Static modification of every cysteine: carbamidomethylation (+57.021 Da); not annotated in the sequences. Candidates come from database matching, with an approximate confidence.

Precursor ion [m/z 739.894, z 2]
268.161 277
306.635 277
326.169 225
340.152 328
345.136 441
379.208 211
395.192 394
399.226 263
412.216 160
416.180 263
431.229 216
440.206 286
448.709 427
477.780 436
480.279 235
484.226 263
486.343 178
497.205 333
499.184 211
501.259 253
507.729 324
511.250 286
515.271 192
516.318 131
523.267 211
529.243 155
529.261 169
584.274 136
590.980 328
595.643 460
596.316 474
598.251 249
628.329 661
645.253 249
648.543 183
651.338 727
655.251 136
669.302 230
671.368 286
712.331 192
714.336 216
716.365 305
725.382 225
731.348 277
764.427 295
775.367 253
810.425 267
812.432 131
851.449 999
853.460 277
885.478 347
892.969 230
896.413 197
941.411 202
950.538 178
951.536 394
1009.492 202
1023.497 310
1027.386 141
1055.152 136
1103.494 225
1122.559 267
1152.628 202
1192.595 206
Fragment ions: 480.279 -> y4; 651.338 -> y6 +GN; 764.427 -> y7 +I; 851.449 -> y8 +S; 950.538 -> y9 +V; 529.261 -> b6; 628.329 -> b7 +V; 885.478 -> b10 +SIG; 440.206 -> b5-H2O; 511.250 -> b6-H2O; 810.425 -> b9-H2O
Candidates: {"ISGAEAVSIGNSVFK": "probable"}
Modified residues: none
Elemental formula: C65H107N17O22
Share of listed intensity explained: 25%
Bond coverage: 6 of 14
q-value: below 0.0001
Protein match: tRNA modification GTPase MnmE (mnmE, A5FGE0)
Position in protein: 24-38

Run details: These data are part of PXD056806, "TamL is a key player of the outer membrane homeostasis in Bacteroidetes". The sample analysed here came from Flavobacterium johnsoniae. Outer membrane or OMV proteins digested by FASP with trypsin; nanoLC (C18 Aurora 25 cm, 60 min gradient) on timsTOF Pro with DDA-PASEF. Conditions of this sample: medium: CYE medium. Cleaved with trypsin. The mass spectrometer used for acquisition was timsTOF Pro.